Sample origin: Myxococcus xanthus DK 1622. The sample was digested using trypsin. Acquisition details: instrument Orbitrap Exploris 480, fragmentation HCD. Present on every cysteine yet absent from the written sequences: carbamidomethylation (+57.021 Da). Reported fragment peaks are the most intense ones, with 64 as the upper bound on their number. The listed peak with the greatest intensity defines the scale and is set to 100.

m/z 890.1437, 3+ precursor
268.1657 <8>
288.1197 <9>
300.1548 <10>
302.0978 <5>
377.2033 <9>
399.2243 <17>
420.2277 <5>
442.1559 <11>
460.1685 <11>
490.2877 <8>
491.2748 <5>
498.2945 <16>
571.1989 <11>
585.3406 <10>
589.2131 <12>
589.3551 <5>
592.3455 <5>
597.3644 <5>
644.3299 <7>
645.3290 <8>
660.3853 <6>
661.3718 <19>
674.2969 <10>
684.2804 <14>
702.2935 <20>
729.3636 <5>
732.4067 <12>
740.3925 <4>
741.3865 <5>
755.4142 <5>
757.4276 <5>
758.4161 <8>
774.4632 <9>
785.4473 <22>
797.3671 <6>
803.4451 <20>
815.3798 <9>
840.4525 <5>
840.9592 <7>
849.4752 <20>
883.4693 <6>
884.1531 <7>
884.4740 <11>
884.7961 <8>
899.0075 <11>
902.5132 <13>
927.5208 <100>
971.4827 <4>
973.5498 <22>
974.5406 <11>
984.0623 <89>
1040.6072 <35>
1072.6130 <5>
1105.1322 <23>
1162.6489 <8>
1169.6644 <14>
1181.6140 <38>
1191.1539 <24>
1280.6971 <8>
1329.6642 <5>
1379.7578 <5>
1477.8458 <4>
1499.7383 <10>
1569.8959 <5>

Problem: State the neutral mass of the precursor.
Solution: Taking the proton mass 1.00728 off the m/z and then multiplying by 3 gives 2667.409 Da.

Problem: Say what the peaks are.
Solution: 377.2033 y3 +TEK | 490.2877 y4 +L | 589.3551 y5 +V | 660.3853 y6 +A | 1569.8959 y14 | 785.4473 y14^2 | 849.4752 y15^2 +Q | 899.0075 y16^2 +V | 927.5208 y17^2 +G | 984.0623 y18^2 +I | 1040.6072 y19^2 +I | 1105.1322 y20^2 +E | 1162.6489 y21^2 +D | 1191.1539 y22^2 +G | 288.1197 b3 +TGE | 460.1685 b5 +GD | 589.2131 b6 +E | 702.2935 b7 +I | 815.3798 b8 +I | 840.9592 y15-NH3^2 | 442.1559 b5-H2O | 571.1989 b6-H2O | 684.2804 b7-H2O | 797.3671 b8-H2O | 674.2969 a7 | 884.4740 parent-NH3^3 | 302.0978 int(EGD)

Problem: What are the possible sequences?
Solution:
1. TGEGDEIIGVQPVTDRDLLAVLTEK (confidence 0.99)
Likely interfering peptide: VAPAGPVYQSGTLSGNPVAVAAGLACLK, charge 3, m/z 890.15; its peaks: 268.1657 b3 | 420.2277 y3 | 592.3455 b7 | 661.3718 y6 | 732.4067 y7 | 755.4142 b8 | 803.4451 y8 | 883.4693 b9 | 902.5132 y9 | 973.5498 y10 | 1072.6130 y11